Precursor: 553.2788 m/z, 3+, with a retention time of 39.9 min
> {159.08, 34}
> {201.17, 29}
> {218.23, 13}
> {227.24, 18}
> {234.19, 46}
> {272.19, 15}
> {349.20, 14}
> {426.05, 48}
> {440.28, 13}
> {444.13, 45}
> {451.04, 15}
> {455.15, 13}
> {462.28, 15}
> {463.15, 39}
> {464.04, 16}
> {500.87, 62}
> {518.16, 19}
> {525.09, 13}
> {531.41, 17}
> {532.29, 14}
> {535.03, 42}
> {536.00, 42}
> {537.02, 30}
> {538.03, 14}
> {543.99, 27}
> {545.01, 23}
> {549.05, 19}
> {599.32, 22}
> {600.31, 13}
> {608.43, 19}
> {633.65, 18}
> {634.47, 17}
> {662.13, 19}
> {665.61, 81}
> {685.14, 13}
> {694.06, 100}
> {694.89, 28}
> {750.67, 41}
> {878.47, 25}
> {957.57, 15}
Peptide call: SALGPQM[Oxidation]SATVHLDSK
Match confidence: probable
Also possible: SALGP[Oxidation]QMSATVHLDSK (outside chance)
The site of the modification is ambiguous.
Explained intensity: 55%
Observed mass: 1656.815 Da
Explained peaks (best match):
- y13^2, 694.06
- y12^2, 665.61
- y14^3, 500.87
- b5, 426.05
- y2, 234.19
- y12^3, 444.13
- y14^2, 750.67
- y13^3, 463.15
- b2, 159.08
- y10-H2O^2, 543.99
- y5, 599.32
- b3, 272.19
- y9, 957.57
- y4, 462.28
- y3, 349.20

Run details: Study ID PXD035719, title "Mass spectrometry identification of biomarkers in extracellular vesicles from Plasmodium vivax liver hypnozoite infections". Conditions of this sample: material: plasma extracellular vesicles. The proteins underwent trypsin digestion. Instrument: Orbitrap Fusion Lumos (fragmentation by HCD). Fragment m/z values are accurate only to about 0.5.